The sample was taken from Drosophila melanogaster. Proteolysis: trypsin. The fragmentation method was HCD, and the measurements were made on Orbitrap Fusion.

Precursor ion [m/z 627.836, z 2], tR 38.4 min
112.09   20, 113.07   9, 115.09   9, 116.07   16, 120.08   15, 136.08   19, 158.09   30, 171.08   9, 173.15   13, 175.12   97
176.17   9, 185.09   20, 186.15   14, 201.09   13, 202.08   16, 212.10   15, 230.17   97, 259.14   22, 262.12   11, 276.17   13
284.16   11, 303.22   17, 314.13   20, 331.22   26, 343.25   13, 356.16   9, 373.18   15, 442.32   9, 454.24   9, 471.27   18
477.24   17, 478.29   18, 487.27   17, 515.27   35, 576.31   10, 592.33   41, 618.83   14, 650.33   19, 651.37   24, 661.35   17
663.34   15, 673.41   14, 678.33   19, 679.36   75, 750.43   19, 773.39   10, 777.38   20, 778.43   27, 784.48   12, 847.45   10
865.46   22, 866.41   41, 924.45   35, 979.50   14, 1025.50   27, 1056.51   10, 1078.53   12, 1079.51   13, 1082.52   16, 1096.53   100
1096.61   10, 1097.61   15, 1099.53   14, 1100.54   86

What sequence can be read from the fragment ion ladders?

The uncharged mass of the precursor at m/z 627.836 (2+) is 1253.657 Da.

y series (read from the C-terminus; start 19.018, water plus a proton):
y1 175.12: +156.10 = R
y2 276.17: +101.05 = T
y4 477.24: +201.07 = a mass that would fit N + S
y5 576.31: +99.07 = V
y6 663.34: +87.03 = S
y7 777.38: +114.04 = N
y8 924.45: +147.07 = F
Remaining mass between the last y ion and MH+: 330.21 = T with the terminal +229.16

The b series is read from the N-terminus and starts from a proton (1.007):
b1 331.22: +330.21 = T with the terminal +229.16
b2 478.29: +147.07 = F
b3 592.33: +114.04 = N
b4 679.36: +87.03 = S
b5 778.43: +99.07 = V
b6 865.46: +87.03 = S
b7 979.50: +114.04 = N
Last b -> MH+ - H2O (whole peptide): 257.15 = a mass that would fit R + T

The peptide assignment is [+229.1629]-TFNSVSNTR, for which the calculated mass is 1253.657 Da.

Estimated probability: 99%
Marked peaks:
mz,ion
112.09,imm(R-NH3)
120.08,imm(F)
158.09,y1-NH3+
175.12,y1+
230.17,whole tag
259.14,y2-NH3+
276.17,y2+
303.22,a1+
331.22,b1+
373.18,y3-NH3+
477.24,y4+
478.29,b2+
576.31,y5+
592.33,b3+
618.83,parent-H2O++
651.37,a4+
661.35,b4-H2O+
663.34,y6+
679.36,b4+
750.43,a5+
777.38,y7+
778.43,b5+
847.45,b6-H2O+
865.46,b6+
924.45,y8+
979.50,b7+